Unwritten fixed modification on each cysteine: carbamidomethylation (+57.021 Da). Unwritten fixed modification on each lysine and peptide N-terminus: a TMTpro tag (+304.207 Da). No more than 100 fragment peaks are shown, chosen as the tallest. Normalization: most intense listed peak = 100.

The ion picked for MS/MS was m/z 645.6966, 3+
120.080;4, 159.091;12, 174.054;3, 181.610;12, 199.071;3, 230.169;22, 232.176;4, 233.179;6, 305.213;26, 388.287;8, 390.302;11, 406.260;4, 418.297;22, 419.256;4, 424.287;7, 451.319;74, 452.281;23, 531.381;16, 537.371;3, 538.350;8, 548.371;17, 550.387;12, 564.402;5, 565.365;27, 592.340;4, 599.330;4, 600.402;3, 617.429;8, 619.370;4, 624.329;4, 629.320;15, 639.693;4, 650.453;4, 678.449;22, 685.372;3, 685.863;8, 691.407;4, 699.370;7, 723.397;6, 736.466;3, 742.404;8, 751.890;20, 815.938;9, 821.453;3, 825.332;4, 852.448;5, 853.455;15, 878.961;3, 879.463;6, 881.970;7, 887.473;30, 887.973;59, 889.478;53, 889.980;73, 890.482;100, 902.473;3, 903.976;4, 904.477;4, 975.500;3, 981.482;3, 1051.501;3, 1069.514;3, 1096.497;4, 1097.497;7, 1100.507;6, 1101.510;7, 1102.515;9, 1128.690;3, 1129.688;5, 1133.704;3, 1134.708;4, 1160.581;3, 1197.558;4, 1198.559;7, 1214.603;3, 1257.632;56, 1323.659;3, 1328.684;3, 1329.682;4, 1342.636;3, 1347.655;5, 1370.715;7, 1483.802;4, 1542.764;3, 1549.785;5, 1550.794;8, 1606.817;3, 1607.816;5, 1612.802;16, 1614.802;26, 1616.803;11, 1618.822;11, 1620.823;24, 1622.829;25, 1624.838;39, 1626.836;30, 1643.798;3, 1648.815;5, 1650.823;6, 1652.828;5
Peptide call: FLIPNASQAESK and a sodium ion in place of a proton (+21.982 Da), position not fixed by the fragments
Confidence in the match: 90%
Protein's organism: Homo sapiens
Assignments: {"immonium F": 120.08, "tag ion": 305.21, "a(1)": 424.29, "y(1)": 451.32, "b(1)": 452.28, "a(2)": 537.37, "y(2)": 538.35, "b(2)": 565.37, "y(9)^2": 629.32, "p-18^3": 639.69, "a(3)": 650.45, "b(3)": 678.45, "y(10)^2": 685.86, "y(11)^2": 742.40, "y(6)": 975.50, "y(8)": 1160.58, "y(9)": 1257.63, "y(10)": 1370.72, "y(11)": 1483.80}

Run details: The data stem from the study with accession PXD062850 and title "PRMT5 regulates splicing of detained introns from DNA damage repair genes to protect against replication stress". The sample is from Homo sapiens. Recorded for this sample: material: Merkel cell carcinoma cells. The sample was digested using trypsin. Acquisition details: instrument Orbitrap Eclipse, fragmentation HCD.